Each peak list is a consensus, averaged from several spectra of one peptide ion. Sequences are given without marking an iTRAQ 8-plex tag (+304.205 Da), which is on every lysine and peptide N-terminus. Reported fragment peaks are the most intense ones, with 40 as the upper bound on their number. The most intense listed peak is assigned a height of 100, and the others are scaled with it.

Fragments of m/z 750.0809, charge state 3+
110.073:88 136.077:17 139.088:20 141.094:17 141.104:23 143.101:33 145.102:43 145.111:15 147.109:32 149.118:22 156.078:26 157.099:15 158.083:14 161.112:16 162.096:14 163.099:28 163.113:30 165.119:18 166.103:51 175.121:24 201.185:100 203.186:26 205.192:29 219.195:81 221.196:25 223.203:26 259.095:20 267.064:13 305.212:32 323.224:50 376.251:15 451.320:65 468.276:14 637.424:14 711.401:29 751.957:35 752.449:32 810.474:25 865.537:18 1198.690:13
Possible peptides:
1. YSGVVNSGDTVLN[+0.9840]SVK, probable, 90%
Elemental formula: C84[13C]14H162N24[15N]2O33 | Theoretical neutral mass: 2247.2208 Da | Backbone bonds with an ion: 7 of 15 | Protein: Elongation factor G (fusA, P0A6M8) | Protein's organism: Escherichia coli
Ions assigned: 451.320 y1; 637.424 y3; 752.449 y4; 865.537 y5; 468.276 b1; 711.401 b4; 810.474 b5; 136.077 Imm-Y; 305.212 cleaved tag

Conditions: The material is from Escherichia coli. Fragmentation was carried out by HCD.